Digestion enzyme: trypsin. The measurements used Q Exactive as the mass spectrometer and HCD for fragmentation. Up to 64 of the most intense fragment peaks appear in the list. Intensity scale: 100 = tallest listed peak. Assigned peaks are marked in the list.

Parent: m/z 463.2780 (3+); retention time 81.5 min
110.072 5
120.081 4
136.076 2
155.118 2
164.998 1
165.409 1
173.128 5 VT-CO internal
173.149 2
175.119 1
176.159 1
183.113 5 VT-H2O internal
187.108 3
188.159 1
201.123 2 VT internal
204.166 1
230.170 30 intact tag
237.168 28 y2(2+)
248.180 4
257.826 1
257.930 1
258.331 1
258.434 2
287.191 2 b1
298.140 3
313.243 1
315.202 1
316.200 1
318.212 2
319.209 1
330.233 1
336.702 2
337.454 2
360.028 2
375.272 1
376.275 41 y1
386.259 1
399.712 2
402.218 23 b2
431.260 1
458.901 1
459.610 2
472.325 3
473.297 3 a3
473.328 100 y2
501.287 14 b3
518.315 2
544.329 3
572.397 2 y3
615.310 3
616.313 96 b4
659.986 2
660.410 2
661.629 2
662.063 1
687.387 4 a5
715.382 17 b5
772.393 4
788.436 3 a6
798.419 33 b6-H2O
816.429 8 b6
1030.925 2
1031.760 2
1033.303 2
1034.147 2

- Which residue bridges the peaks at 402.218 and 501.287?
  The peaks are 99.069 apart, matching valine (V) with residue mass 99.068.

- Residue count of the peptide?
  Length: 9 residues.

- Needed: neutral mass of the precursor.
  M = (m/z − 1.00728) × 3 = 1386.812 Da.

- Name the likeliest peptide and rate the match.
  (+229.16)-GDVDVTVPK(+229.16)
Probability: 99%

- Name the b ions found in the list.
  b1, b2, b3, b4, b5 and b6.

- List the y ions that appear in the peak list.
  y1, y2 and y3.

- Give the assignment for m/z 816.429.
  That peak, m/z 816.429, is b6: the first 6 residues (GDVDVT), charge 1+.